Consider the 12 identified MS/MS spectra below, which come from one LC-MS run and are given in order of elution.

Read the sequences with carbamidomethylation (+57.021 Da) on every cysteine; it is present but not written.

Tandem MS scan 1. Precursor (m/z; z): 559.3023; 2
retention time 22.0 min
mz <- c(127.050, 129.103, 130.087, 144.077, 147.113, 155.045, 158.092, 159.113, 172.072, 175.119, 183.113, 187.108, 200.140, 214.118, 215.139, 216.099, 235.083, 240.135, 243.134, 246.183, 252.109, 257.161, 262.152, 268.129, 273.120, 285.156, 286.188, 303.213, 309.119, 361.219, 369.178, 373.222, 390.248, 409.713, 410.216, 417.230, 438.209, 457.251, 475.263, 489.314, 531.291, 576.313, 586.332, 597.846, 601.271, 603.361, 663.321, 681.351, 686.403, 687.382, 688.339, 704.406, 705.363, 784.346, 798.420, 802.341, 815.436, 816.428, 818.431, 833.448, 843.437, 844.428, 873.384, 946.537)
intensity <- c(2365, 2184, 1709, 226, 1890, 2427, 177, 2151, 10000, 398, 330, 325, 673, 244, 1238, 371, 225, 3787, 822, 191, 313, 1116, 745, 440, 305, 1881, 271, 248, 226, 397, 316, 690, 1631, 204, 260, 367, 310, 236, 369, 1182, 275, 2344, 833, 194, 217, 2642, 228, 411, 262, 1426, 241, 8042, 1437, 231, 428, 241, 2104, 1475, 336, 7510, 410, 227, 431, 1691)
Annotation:
147.113: y1 +K
303.213: y2 +R
390.248: y3 +S
489.314: y4 +V
603.361: y5 +N
704.406: y6 +T
833.448: y7 +E
417.230: y7^2
946.537: y8 +I
172.072: b2 +GN
285.156: b3 +I
129.103: y1-H2O
130.087: y1-NH3
286.188: y2-NH3
373.222: y3-NH3
586.332: y5-NH3
686.403: y6-H2O
687.382: y6-NH3
815.436: y7-H2O
816.428: y7-NH3
155.045: b2-NH3
268.129: b3-NH3
144.077: a2
257.161: a3
159.113: int VS-CO
187.108: int VS
214.118: int NV
215.139: int IE-CO
216.099: int TN
243.134: int IE
457.251: int NVSR
Rank 1: GNIETNVSRK (firm, 99%)
Precursor mass error: +1.2 ppm; Residues whose order the peaks leave open: G1-N2

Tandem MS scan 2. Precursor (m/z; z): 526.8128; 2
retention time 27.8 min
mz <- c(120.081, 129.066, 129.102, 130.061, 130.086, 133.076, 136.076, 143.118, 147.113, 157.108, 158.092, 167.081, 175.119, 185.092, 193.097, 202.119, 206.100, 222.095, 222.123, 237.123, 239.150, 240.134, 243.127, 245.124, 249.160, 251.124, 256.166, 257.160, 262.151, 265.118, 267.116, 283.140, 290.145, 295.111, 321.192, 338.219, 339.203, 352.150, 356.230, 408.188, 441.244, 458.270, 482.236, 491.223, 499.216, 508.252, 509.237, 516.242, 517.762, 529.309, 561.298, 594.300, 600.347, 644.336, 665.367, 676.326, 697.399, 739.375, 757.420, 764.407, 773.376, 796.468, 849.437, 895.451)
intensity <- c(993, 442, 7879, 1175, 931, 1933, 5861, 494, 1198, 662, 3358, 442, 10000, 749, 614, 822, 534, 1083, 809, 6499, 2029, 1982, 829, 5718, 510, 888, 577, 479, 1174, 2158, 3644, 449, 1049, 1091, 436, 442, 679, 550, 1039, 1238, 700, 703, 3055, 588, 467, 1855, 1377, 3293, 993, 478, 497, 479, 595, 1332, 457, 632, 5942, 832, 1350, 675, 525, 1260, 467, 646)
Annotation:
175.119: y1 +R
458.270: y4 +PSV
529.309: y5 +A
600.347: y6 +A
697.399: y7 +P
796.468: y8 +V
257.160: b2 +QK
356.230: b3 +V
157.108: y1-H2O
158.092: y1-NH3
441.244: y4-NH3
239.150: b2-H2O
240.134: b2-NH3
338.219: b3-H2O
339.203: b3-NH3
Rank 1: QKVPAAPSVR (firm, 99%)
Precursor mass error: -2.6 ppm; Residues whose order the peaks leave open: Q1-K2, P7-V9

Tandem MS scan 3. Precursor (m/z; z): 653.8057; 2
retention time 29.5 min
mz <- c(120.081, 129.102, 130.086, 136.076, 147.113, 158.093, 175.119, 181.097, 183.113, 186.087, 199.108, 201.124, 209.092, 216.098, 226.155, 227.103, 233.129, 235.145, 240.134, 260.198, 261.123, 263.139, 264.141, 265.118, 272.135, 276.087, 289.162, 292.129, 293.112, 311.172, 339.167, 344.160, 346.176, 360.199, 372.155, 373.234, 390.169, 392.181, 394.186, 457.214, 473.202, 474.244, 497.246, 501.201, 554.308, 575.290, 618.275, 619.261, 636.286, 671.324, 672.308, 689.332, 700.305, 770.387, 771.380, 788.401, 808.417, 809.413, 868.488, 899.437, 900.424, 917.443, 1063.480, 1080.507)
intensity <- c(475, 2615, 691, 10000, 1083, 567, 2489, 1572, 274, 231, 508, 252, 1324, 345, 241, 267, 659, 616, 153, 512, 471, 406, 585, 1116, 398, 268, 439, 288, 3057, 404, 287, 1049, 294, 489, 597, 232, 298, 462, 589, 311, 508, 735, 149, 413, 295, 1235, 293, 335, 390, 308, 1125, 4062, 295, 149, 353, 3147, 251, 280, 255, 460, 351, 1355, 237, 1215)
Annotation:
175.119: y1 +R
289.162: y2 +N
360.199: y3 +A
474.244: y4 +N
575.290: y5 +T
689.332: y6 +N
788.401: y7 +V
917.443: y8 +E
1080.507: y9 +Y
227.103: b2 +EP
390.169: b3 +Y
618.275: b5 +EV
158.093: y1-NH3
272.135: y2-NH3
457.214: y4-NH3
671.324: y6-H2O
672.308: y6-NH3
770.387: y7-H2O
771.380: y7-NH3
899.437: y8-H2O
900.424: y8-NH3
1063.480: y9-NH3
209.092: b2-H2O
372.155: b3-H2O
501.201: b4-H2O
199.108: a2
186.087: int NA
216.098: int NT
233.129: int PY-CO
261.123: int PY
265.118: int YE-CO
293.112: int YE
392.181: int YEV
136.076: Imm-Y
Rank 1: EPYEVNTNANR (firm, 99%)
Precursor mass error: +1.5 ppm; Residues whose order the peaks leave open: E1-P2

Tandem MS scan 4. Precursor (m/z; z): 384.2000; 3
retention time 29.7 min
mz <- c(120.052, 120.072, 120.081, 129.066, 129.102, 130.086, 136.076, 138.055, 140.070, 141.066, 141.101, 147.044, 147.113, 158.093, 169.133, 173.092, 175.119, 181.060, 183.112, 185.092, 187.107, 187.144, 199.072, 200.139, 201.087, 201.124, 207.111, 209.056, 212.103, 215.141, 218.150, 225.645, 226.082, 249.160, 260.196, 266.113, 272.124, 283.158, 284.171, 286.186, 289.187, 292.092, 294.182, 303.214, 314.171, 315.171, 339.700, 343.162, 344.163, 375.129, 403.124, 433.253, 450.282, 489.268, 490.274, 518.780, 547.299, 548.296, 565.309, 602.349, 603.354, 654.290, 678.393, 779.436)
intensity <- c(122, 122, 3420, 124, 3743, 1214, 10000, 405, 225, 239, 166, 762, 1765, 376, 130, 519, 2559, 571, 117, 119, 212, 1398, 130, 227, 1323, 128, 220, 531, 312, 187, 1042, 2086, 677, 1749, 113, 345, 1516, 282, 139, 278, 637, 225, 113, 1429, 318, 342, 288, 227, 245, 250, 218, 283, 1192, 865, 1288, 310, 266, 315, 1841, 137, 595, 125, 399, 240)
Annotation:
175.119: y1 +R
303.214: y2 +K
450.282: y3 +F
225.645: y3^2
565.309: y4 +D
283.158: y4^2
678.393: y5 +I
339.700: y5^2
779.436: y6 +T
158.093: y1-NH3
286.186: y2-NH3
433.253: y3-NH3
547.299: y4-H2O
226.082: b2-H2O
120.081: Imm-F
Rank 1: ENQTIDFKR (firm, 99%)
Precursor mass error: +0.3 ppm; Residues whose order the peaks leave open: E1-Q3

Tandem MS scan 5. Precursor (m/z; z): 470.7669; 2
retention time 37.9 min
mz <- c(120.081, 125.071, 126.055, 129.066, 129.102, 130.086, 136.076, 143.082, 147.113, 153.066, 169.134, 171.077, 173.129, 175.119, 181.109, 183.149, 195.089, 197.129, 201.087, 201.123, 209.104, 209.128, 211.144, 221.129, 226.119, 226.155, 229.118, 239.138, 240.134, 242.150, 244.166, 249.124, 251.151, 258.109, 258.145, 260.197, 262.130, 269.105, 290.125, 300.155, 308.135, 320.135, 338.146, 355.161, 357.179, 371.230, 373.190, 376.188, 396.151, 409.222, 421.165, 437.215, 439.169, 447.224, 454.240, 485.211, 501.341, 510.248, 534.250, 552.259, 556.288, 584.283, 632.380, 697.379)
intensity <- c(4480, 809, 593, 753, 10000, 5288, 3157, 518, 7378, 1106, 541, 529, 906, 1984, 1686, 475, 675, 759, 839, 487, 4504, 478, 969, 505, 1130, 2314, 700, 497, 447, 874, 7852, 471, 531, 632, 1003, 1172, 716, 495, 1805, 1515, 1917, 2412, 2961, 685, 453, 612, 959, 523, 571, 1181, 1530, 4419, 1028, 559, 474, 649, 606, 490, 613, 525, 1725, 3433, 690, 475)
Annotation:
147.113: y1 +K
244.166: y2 +P
209.104: b2 +HA
338.146: b3 +E
437.215: b4 +V
584.283: b5 +F
129.102: y1-H2O
130.086: y1-NH3
226.155: y2-H2O
320.135: b3-H2O
181.109: a2
409.222: a4
556.288: a5
183.149: int IP-CO
201.087: int AE
201.123: int EV-CO
211.144: int IP
229.118: int EV
300.155: int AEV
376.188: int EVF
447.224: int AEVF
120.081: Imm-F
Rank 1: HAEVFIPK (firm, 99%)
Precursor mass error: +1.5 ppm; Residues whose order the peaks leave open: H1-A2

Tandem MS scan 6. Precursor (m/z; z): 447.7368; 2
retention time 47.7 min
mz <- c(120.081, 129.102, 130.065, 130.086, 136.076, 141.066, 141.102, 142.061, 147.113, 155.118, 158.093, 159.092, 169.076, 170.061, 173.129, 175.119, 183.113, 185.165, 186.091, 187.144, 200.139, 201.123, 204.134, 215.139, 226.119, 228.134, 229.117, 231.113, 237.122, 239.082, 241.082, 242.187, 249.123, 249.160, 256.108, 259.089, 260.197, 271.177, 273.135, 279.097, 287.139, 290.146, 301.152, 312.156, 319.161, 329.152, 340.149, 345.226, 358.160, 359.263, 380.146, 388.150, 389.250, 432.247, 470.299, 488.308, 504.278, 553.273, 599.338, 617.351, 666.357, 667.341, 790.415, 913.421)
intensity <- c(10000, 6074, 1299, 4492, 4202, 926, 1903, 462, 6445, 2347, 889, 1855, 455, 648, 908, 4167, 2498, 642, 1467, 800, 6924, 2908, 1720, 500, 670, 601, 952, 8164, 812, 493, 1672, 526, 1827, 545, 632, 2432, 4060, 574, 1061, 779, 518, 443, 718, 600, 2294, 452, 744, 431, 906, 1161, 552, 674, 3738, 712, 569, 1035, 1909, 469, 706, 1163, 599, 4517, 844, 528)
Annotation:
175.119: y1 +R
389.250: y3 +TL
504.278: y4 +D
667.341: y5 +Y
228.134: b2 +NI
158.093: y1-NH3
271.177: y2-NH3
200.139: a2
380.146: int YDT
136.076: Imm-Y
Rank 1: NIYDTLR (good, 85%) / EFEEVLK as its M+1 isotope (speculative, 5%)
Precursor mass error: -1.8 ppm; Residues whose order the peaks leave open: N1-I2, T5-L6

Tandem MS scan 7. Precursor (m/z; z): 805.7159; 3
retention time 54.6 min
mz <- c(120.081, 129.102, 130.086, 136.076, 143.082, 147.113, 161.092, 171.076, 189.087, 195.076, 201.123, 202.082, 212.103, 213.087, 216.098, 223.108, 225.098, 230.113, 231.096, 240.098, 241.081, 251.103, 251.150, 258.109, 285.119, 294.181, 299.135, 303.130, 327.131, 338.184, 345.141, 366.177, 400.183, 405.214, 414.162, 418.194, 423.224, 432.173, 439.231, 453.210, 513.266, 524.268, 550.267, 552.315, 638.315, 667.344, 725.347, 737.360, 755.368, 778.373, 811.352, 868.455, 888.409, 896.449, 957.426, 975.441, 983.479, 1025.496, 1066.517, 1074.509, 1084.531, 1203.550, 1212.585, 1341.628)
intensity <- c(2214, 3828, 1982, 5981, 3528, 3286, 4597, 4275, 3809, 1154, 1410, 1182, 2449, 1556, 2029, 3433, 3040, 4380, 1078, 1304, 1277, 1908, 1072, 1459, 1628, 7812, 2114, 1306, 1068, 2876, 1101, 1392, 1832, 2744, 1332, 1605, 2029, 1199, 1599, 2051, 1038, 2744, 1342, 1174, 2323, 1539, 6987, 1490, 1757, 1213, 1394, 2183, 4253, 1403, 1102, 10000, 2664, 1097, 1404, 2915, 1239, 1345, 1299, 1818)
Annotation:
147.113: y1 +K
294.181: y2 +F
423.224: y3 +E
524.268: y4 +T
638.315: y5 +N
725.347: y6 +S
888.409: y7 +Y
975.441: y8 +S
1074.509: y9 +V
1203.550: y10 +E
189.087: b2 +ST
418.194: b4 +QT
755.368: b7 +LSH
868.455: b8 +I
983.479: b9 +D
1084.531: b10 +T
1212.585: b11 +Q
1341.628: b12 +E
129.102: y1-H2O
130.086: y1-NH3
405.214: y3-H2O
957.426: y8-H2O
171.076: b2-H2O
299.135: b3-H2O
400.183: b4-H2O
513.266: b5-H2O
737.360: b7-H2O
1066.517: b10-H2O
161.092: a2
201.123: int LS
202.082: int SN
212.103: int TQ-H2O
213.087: int TE-H2O
216.098: int NT
223.108: int SY-CO
225.098: int SH
230.113: int TQ
231.096: int TE
240.098: int QE-H2O
251.103: int SY
251.150: int HI
258.109: int QE
285.119: int SNT-H2O
303.130: int SNT
327.131: int DTQ-H2O
338.184: int LSH
345.141: int DTQ
366.177: int HID
432.173: int SNTE
439.231: int TLSH
453.210: int SHID
120.081: Imm-F
136.076: Imm-Y
Rank 1: STQTLSHIDTQEVSYSNTEFK (firm, 99%)
Precursor mass error: +0.9 ppm; Residues whose order the peaks leave open: S1-T2, Q3-T4, L5-H7

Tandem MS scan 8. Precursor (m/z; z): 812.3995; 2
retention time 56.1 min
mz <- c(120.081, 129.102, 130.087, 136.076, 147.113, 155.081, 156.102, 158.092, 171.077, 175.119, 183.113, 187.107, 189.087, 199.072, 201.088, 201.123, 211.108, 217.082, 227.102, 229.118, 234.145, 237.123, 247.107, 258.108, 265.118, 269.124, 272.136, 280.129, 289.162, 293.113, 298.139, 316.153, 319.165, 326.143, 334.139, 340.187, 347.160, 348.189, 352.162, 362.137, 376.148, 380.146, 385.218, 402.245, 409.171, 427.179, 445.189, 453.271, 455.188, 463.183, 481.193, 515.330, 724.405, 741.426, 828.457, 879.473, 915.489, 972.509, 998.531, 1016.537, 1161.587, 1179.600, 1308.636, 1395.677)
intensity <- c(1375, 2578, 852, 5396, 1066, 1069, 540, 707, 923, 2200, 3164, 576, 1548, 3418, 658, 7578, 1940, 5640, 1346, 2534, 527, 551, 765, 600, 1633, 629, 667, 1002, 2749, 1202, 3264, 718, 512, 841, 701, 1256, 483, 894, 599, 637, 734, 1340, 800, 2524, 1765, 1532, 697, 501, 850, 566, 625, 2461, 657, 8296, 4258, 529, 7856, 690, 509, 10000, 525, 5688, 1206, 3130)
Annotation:
175.119: y1 +R
289.162: y3 +GG
402.245: y4 +L
515.330: y5 +I
741.426: y7 +PE
828.457: y8 +S
915.489: y9 +S
1016.537: y10 +T
1179.600: y11 +Y
1308.636: y12 +E
1395.677: y13 +S
229.118: b2 +EV
316.153: b3 +S
445.189: b4 +E
158.092: y1-NH3
272.136: y3-NH3
385.218: y4-NH3
724.405: y7-NH3
998.531: y10-H2O
1161.587: y11-H2O
211.108: b2-H2O
298.139: b3-H2O
427.179: b4-H2O
201.123: a2
171.077: int TS-H2O
187.107: int VS
189.087: int TS
199.072: int SE-H2O
217.082: int SE
227.102: int PE
237.123: int YT-CO
247.107: int YT-H2O
265.118: int YT
293.113: int EY
340.187: int PEI
362.137: int SEY-H2O
380.146: int SEY
453.271: int PEIL
481.193: int SEYT
136.076: Imm-Y
Rank 1: EVSEYTSSPEILGGR (firm, 99%)
Precursor mass error: +3.5 ppm; Residues whose order the peaks leave open: E1-V2, P9-E10

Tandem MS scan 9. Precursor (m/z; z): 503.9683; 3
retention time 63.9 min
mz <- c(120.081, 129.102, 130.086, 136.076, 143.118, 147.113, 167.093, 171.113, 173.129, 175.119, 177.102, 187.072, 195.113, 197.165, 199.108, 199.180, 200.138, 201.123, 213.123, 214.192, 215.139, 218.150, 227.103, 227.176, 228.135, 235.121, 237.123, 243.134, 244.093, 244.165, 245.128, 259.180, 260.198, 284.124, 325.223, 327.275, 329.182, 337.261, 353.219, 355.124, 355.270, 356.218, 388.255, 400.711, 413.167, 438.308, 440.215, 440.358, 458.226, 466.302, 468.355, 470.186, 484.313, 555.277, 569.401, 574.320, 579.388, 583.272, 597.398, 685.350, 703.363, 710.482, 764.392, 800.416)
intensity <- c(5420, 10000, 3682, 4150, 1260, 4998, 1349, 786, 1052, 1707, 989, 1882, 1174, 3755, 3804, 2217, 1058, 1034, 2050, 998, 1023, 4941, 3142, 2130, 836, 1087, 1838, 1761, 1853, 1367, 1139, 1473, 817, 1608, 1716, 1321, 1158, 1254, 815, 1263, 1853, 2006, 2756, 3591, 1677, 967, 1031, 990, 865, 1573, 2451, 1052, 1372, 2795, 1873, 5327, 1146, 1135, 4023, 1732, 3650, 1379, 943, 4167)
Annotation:
147.113: y1 +K
218.150: y2 +A
388.255: y4 +GI
574.320: y6 +GE
703.363: y7 +E
800.416: y8 +P
400.711: y8^2
355.270: b3 +KII
468.355: b4 +I
597.398: b5 +E
710.482: b6 +L
129.102: y1-H2O
130.086: y1-NH3
200.138: y2-H2O
201.123: y2-NH3
685.350: y7-H2O
337.261: b3-H2O
579.388: b5-H2O
214.192: a2
327.275: a3
440.358: a4
569.401: a5
244.093: int GEG
284.124: int PEG
356.218: int IIE
413.167: int PEGE
470.186: int PEGEG
583.272: int PEGEGI
Rank 1: KIIIELPEGEGIAK (firm, 99%)
Precursor mass error: +1.1 ppm; Residues whose order the peaks leave open: K1-I3, G9-E10, G11-I12

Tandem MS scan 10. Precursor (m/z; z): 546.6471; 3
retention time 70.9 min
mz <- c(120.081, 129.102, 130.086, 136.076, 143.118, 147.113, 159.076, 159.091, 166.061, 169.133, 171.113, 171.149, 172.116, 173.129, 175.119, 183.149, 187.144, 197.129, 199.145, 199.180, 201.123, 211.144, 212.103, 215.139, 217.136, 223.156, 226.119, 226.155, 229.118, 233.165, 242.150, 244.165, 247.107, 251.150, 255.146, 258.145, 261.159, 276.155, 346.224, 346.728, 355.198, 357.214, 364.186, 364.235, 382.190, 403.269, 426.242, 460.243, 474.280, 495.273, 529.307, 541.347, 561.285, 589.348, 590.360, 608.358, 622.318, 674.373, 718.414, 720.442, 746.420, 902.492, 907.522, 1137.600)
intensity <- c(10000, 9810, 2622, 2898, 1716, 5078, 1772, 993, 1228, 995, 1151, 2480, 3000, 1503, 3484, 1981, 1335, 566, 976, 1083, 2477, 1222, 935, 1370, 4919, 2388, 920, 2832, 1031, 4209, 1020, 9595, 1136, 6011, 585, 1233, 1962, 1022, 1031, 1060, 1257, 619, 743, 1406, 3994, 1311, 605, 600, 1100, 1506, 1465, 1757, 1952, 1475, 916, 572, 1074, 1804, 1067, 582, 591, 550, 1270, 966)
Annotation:
147.113: y1 +K
244.165: y2 +P
460.243: y4 +SE
561.285: y5 +T
674.373: y6 +L
902.492: y8 +DI
382.190: b3 +MIH
495.273: b4 +L
608.358: b5 +I
426.242: b7^2 +KD
746.420: b13^2
129.102: y1-H2O
130.086: y1-NH3
226.155: y2-H2O
355.198: y3-H2O
364.186: b3-H2O
474.280: b8-NH3^2
217.136: a2
357.214: int IKD
364.235: int IHL
Rank 1: MIHLIKDILTSEPK (firm, 99%)
Precursor mass error: -1.7 ppm; Residues whose order the peaks leave open: M1-H3, S11-E12

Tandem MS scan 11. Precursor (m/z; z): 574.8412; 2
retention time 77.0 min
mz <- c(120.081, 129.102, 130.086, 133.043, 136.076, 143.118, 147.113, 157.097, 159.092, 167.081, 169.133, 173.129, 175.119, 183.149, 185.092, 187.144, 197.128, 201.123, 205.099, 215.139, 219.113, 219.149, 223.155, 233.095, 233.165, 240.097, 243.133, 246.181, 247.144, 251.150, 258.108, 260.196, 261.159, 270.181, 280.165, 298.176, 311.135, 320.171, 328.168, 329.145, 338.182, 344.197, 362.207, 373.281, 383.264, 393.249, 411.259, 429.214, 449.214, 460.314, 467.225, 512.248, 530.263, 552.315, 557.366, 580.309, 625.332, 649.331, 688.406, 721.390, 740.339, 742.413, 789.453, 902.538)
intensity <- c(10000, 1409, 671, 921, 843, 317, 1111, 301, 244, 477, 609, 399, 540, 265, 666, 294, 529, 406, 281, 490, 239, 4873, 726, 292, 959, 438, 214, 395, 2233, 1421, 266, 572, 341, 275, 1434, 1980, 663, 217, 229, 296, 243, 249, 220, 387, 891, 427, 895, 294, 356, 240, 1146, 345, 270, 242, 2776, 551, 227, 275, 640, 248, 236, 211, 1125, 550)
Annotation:
147.113: y1 +K
260.196: y2 +I
373.281: y3 +L
460.314: y4 +S
557.366: y5 +P
688.406: y6 +M
789.453: y7 +T
902.538: y8 +I
247.144: b2 +VF
129.102: y1-H2O
130.086: y1-NH3
270.181: y5-H2O^2
219.149: a2
157.097: int PS-CO
167.081: int PS-H2O
173.129: int SL-CO
185.092: int PS
187.144: int IT-CO
197.128: int IT-H2O
201.123: int SL
205.099: int TM-CO
215.139: int IT
233.095: int TM
233.165: int FI-CO
261.159: int FI
280.165: int PSL-H2O
298.176: int PSL
344.197: int FIT-H2O
362.207: int FIT
411.259: int PSLI
429.214: int MPSL
120.081: Imm-F
Rank 1: VFITMPSLIK (firm, 99%)
Precursor mass error: +0.3 ppm; Residues whose order the peaks leave open: V1-F2

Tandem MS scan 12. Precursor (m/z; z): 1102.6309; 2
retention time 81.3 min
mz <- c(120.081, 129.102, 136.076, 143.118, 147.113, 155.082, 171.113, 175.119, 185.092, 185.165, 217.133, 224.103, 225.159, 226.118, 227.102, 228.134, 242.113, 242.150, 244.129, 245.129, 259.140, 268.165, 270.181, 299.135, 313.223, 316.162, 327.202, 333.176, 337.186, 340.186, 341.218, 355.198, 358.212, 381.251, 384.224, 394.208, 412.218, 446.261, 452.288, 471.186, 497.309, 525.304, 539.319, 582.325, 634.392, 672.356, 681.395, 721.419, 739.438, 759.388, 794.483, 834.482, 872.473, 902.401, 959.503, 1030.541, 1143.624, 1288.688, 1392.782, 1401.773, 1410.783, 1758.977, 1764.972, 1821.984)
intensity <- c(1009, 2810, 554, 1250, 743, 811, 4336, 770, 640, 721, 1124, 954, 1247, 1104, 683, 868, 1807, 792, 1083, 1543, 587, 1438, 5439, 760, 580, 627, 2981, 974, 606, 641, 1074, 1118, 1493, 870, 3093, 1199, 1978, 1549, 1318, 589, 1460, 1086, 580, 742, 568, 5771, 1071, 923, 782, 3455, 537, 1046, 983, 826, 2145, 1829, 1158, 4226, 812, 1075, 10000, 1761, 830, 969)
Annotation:
147.113: y1 +K
333.176: y3 +GE
446.261: y4 +L
672.356: y6 +PE
759.388: y7 +S
872.473: y8 +L
959.503: y9 +S
1030.541: y10 +A
1143.624: y11 +L
1410.783: y14 +PGL
1764.972: y18
1821.984: y19 +G
171.113: b2 +AV
270.181: b3 +V
681.395: b8
794.483: b9 +I
129.102: y1-H2O
1392.782: y14-H2O
143.118: a2
155.082: int GP
185.092: int PS
224.103: int GPS-H2O
227.102: int PE
242.113: int GPS
268.165: int IGP
299.135: int GPSG
340.186: int PEL
355.198: int IGPS
381.251: int IPGL
452.288: int PGLLA
539.319: int PGLLAS
Rank 1: AVVIGPSGIPGLLASLSPELGEK (firm, 99%)
Precursor mass error: +0.4 ppm; Residues whose order the peaks leave open: A1-V2, P6-G8, P10-L12, P18-E19, G21-E22

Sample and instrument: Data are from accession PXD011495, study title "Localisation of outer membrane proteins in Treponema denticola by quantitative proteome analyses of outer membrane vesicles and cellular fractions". This sample is of Treponema denticola ATCC 35405 origin. Label-free proteomics of Treponema denticola outer membrane vesicles and cellular fractions to localise outer membrane proteins and lipoproteins. Whole cell samples are compared with other fractions across replicates. The sample: strain: ATCC 35405. Proteins were digested with trypsin. Instrument used: Q Exactive.